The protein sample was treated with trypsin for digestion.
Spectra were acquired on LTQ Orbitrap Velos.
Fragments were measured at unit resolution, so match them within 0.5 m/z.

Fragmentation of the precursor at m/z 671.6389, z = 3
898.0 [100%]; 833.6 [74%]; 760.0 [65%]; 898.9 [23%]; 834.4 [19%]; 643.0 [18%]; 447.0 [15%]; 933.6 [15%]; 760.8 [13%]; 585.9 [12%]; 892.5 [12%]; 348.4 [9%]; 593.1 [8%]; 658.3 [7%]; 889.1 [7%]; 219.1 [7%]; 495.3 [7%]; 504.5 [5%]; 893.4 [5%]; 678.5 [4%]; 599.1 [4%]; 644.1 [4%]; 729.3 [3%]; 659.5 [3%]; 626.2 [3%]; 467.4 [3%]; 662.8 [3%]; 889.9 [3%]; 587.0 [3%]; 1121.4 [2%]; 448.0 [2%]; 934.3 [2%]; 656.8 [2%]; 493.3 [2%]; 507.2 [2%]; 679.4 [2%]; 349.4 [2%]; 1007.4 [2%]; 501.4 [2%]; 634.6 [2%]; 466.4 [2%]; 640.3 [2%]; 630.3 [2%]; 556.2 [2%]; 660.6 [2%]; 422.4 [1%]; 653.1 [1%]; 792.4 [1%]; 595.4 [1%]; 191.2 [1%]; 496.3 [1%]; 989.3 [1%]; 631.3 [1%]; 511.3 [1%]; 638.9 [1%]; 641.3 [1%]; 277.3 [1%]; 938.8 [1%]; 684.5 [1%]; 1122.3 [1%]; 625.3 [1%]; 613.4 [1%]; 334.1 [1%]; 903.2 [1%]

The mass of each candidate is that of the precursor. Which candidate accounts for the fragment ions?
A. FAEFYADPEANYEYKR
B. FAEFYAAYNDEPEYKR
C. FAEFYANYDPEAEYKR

The answer is FAEFYANYDPEAEYKR, option C. Count the b and y ions that match: 13 for A, 13 for B and 20 for C.

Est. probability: 0.99
Peak identities:
- b2, 219.1
- b4, 495.3
- b4 isotope, 496.3
- y8^2, 504.5
- y9^2, 585.9
- y10^2, 643.0
- b5, 658.3
- y11^2, 678.5
- b6, 729.3
- y12^2, 760.0
- y13^2, 833.6
- y14-H2O^2, 889.1
- y7, 892.5
- y7 isotope, 893.4
- y14^2, 898.0
- y15^2, 933.6
- b9, 1121.4
- b9 isotope, 1122.3